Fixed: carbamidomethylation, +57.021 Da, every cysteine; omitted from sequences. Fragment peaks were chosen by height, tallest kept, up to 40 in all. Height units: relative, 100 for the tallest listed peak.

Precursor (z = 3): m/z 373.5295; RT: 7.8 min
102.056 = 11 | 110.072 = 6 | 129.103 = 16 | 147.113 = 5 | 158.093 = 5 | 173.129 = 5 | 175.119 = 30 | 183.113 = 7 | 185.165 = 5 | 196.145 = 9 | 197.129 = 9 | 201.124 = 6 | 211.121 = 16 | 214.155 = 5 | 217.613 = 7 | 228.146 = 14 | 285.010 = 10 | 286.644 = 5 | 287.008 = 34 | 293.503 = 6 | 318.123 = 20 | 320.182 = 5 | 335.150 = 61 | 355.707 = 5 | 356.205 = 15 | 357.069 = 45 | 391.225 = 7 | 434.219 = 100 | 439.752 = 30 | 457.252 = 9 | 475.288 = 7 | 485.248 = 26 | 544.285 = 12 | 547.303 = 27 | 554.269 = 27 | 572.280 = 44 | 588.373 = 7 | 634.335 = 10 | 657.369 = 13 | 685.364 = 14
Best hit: ARQESLVCR (confidence 0.99)
Chemical formula: C44H79N17O15S
Monoisotopic mass: 1117.5662 Da
Error: +0.4 ppm
Explained intensity: 69%
Bond coverage: 7 of 8
Order taken from the database: A1-R2
Labelled peaks: 102.056 [imm(E)], 158.093 [y1-NH3], 173.129 [SL-CO internal], 175.119 [y1], 183.113 [SL-H2O internal], 201.124 [SL internal], 211.121 [b2-NH3], 217.613 [y3^2], 228.146 [b2], 286.644 [b5^2], 318.123 [y2-NH3], 335.150 [y2], 356.205 [b3], 434.219 [y3], 457.252 [a4], 485.248 [b4], 544.285 [a5], 547.303 [y4], 554.269 [b5-H2O], 572.280 [b5], 634.335 [y5], 657.369 [a6], 685.364 [b6]

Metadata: Proteolysis: trypsin. The mass spectrometer used for acquisition was Q Exactive Plus.